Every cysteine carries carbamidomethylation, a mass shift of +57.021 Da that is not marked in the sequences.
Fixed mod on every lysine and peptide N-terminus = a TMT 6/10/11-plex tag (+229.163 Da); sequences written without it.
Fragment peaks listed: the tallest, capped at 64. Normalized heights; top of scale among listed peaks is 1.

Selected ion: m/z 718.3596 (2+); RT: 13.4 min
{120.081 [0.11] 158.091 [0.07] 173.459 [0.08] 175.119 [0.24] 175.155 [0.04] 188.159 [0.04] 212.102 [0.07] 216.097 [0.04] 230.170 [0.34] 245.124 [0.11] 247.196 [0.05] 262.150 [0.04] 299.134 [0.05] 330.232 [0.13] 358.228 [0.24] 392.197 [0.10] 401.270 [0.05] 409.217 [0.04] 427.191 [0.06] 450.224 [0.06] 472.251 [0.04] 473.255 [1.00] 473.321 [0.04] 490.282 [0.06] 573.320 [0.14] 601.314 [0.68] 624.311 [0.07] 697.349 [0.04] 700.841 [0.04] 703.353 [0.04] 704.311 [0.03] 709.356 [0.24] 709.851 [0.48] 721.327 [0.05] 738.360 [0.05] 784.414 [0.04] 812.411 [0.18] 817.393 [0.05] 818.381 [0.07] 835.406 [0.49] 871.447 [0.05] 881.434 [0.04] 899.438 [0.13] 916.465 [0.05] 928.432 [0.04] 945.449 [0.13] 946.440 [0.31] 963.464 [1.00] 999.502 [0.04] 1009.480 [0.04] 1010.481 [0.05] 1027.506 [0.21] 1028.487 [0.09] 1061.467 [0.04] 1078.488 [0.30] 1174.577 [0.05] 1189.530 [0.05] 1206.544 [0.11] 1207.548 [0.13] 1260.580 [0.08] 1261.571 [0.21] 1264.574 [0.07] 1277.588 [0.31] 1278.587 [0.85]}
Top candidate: QDQPNSQFSR (prob. 99%)
Modifications: only the fixed ones
Formula: C57[13C]4H95N18[15N]O21
Neutral mass: 1434.705 Da
Order not shown by the fragments: none
Peak annotations: y1 175.12; y2 262.15; y3 409.22; y5 624.31; y6 738.36; y7 835.41; y8 963.46; y9 1078.49; b1 358.23; b2 473.26; b3 601.31; b5 812.41; b6 899.44; b7 1027.51; b8 1174.58; y1-17 158.09; y2-17 245.12; y3-17 392.20; y6-17 721.33; y7-18 817.39; y7-17 818.38; y8-18 945.45; y8-17 946.44; y9-17 1061.47; b6-18 881.43; b7-18 1009.48; b7-17 1010.48; a1 330.23; a3 573.32; a5 784.41; a6 871.45; a7 999.50; precursor-18^2 709.36; precursor-17^2 709.85; internal-PN 212.10; internal-SQ 216.10; internal-PNS 299.13; internal-QPNS 427.19; F immonium 120.08; intact tag 230.17

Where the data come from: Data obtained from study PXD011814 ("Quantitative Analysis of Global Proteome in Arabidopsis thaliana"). The origin of the sample is Arabidopsis thaliana. Recorded for this sample: material: seedling. Peptides were generated by digestion with trypsin. Instrument: Q Exactive, HCD.